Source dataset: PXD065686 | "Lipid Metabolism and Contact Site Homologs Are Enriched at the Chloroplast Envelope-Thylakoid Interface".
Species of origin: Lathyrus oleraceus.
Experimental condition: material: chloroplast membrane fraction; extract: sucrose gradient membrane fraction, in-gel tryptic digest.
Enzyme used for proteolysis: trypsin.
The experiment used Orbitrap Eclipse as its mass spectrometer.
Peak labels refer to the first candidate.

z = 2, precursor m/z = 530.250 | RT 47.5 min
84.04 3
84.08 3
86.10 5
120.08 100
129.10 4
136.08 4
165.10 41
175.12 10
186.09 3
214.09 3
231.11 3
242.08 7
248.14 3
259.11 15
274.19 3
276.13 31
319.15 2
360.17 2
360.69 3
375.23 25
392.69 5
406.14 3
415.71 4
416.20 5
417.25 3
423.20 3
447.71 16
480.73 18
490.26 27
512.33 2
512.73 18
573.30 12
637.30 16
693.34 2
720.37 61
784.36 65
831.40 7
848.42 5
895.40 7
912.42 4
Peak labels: 175.12 y1 +R; 274.19 y2 +V; 375.23 y3 +T; 490.26 y4 +N(deam); 637.30 y5 +M(ox); 319.15 y5^2; 784.36 y6 +F; 392.69 y6^2; 912.42 y7 +Q; 276.13 b2 +FQ; 423.20 b3 +F; 573.30 y5-CH4SO; 720.37 y6-CH4SO; 360.69 y6-CH4SO^2; 848.42 y7-CH4SO; 895.40 y7-NH3; 447.71 y7-H2O^2; 259.11 b2-NH3; 248.14 a2; 84.04 Q-NH3 immonium; 120.08 F immonium
Sequence: FQFM(ox)N(deam)TVR
ID confidence: 0.99
Modifications: oxidation on M4 and deamidation on N5
Chemical formula: C47H70N12O14S
Share of listed intensity explained: 75%
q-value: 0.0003
Protein match: Outer envelope pore protein 24, chloroplastic (OEP24, O49929)
Taxon: Pisum sativum
Precursor neutral mass: 1058.485 Da
Order taken from the database: none